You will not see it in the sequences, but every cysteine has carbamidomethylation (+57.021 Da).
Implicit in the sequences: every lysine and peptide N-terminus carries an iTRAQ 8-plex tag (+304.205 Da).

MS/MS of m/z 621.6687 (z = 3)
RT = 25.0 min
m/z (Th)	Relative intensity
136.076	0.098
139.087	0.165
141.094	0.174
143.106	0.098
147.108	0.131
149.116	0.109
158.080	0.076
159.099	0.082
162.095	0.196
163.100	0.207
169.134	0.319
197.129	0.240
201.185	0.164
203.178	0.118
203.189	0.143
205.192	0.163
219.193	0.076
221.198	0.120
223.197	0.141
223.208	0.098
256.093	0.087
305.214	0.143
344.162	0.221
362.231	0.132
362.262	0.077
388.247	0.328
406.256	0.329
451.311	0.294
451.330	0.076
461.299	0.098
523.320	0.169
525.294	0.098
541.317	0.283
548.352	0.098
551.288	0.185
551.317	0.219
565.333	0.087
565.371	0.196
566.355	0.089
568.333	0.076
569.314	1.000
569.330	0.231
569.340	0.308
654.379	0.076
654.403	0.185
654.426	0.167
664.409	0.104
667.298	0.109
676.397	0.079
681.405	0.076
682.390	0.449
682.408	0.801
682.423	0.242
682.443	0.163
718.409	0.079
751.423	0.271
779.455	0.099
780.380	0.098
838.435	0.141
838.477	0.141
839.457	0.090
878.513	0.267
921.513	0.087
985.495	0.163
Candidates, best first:
- TYIPVM[+15.9949]SGENK (very strong)
Chemical formula: C68[13C]14H135N19[15N]2O25S
Error: -12.1 ppm
Matched intensity: 32%
Bonds covered: 8 of 10
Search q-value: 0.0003
Protein: Titin (TTN, A0ABI8A553)
Protein positions: 16668-16678
Protein's organism: Felis catus
Precursor neutral mass: 1861.984 Da
Stretches of unproven order: M6-S7, G8-E9
Fragment matches:
- 682.408: b3
- 406.256: b1
- 451.311: y1
- 751.423: y4
- 878.513: b5
- 569.330: b2
- 344.162: int PVM[+15.9949]
- 551.317: b2-H2O
- 565.371: y2
- 654.403: a3
- 985.495: y6
- 305.214: tag ion
- 664.409: b3-H2O
- 779.455: b4
- 136.076: immonium Y
- 676.397: y3-H2O

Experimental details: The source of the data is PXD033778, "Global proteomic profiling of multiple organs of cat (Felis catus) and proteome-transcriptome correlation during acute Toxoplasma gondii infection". This sample is of Felis catus origin. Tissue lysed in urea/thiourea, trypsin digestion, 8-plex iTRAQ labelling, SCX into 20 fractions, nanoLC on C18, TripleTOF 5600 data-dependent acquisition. Peptides were generated by digestion with trypsin. Mass spectrometer: TripleTOF 5600.